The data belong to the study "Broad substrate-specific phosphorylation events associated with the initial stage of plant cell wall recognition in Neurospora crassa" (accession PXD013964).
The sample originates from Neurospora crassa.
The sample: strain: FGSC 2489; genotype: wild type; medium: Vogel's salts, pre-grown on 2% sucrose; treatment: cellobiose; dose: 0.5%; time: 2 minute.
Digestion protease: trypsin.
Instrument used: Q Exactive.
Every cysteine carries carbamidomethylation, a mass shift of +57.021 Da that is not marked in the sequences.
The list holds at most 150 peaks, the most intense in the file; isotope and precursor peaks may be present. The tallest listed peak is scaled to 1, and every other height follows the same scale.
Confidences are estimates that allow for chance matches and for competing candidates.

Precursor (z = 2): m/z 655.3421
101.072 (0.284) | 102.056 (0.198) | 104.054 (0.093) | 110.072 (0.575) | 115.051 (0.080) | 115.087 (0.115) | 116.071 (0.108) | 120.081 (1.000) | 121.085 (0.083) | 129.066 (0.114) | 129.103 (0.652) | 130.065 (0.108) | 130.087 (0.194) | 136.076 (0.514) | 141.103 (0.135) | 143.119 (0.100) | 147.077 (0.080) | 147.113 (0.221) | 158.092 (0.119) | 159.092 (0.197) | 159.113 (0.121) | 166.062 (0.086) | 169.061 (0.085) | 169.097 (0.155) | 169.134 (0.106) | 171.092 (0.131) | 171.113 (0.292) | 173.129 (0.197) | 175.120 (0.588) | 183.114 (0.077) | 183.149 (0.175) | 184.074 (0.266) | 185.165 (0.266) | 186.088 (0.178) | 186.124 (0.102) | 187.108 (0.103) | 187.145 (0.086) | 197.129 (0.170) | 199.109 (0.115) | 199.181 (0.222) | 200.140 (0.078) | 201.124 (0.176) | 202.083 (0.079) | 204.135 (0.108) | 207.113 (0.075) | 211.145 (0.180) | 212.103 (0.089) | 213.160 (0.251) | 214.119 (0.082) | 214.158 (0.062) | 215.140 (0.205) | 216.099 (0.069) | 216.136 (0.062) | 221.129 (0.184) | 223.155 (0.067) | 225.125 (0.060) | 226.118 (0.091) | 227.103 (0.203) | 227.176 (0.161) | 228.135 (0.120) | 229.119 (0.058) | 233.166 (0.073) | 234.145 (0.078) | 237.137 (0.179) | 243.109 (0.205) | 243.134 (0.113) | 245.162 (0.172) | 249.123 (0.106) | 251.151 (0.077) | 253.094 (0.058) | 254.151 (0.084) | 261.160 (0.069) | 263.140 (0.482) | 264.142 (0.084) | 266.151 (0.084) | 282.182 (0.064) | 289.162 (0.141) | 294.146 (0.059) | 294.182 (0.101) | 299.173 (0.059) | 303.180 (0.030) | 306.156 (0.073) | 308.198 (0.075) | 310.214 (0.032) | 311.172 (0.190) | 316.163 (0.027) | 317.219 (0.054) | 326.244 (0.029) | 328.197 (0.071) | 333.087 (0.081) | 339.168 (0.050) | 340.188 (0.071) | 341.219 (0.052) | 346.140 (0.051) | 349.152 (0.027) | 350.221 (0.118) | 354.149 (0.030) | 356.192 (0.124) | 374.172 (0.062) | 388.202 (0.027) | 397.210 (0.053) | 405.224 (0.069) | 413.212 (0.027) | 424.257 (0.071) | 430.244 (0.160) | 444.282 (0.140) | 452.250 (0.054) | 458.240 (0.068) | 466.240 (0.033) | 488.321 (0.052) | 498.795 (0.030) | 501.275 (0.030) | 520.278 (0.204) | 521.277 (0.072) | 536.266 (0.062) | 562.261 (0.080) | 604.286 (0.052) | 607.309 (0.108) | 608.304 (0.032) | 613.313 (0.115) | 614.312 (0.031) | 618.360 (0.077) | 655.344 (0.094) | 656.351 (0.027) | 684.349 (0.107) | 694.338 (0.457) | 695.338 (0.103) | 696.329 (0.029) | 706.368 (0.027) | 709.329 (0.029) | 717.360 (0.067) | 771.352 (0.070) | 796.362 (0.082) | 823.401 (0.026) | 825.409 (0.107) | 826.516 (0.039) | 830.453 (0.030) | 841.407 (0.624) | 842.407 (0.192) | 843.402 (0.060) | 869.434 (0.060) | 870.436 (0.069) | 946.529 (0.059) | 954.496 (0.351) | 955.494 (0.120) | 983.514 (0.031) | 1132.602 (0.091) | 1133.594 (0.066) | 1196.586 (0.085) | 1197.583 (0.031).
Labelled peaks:
175.120 y1
306.156 y2
405.224 y3
536.266 y4
607.309 y5
694.338 y6
841.407 y7
954.496 y8
1196.586 y11
171.113 b2
228.135 b3
356.192 b4
158.092 y1-NH3
388.202 y3-NH3
823.401 y7-H2O
339.168 b4-NH3
452.250 b5-NH3
143.119 a2
200.140 a3
328.197 a4
655.344 prec(2+)
243.109 int GGQ
299.173 int GQL
101.072 Q immonium
104.054 M immonium
120.081 F immonium
121.085 F immonium+i
695.338 y6+i
842.407 y7+i
955.494 y8+i
1197.583 y11+i
Possible identities:
  LGGQLFSAMVMR (prob. 99%)
PTMs: none
Formula: C57H96N16O15S2
Bond coverage: 11 of 11
Protein's organism: Neurospora crassa
Neutral mass: 1308.670 Da
Peptide ends: one end was not made by the enzyme
Order not fixed by the main ion series: none